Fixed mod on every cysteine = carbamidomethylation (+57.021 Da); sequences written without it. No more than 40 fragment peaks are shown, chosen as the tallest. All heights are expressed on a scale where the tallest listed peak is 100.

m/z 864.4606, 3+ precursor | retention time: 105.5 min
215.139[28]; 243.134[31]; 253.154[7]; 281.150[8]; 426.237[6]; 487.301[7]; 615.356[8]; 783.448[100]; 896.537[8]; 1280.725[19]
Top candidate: LEAGMPLYGHELGLDVLPAQAGLAR (90%)
Mods: none
Chemical formula: C116H187N31O34S
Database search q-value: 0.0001
Residues whose order the peaks leave open: L1-E2, A3-L12, G13-V16, P18-A19, A21-R25
Matched peaks:
215.139[28] a2+; 243.134[31] b2+; 253.154[7] unknown; 281.150[8] unknown; 426.237[6] unknown; 487.301[7] y5+; 615.356[8] y6+; 783.448[100] y8+; 896.537[8] y9+; 1280.725[19] y13+

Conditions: This sample is of Microbacterium sp. LEw-1055 origin. Proteins were cut into peptides with trypsin. Acquired on Q Exactive HF.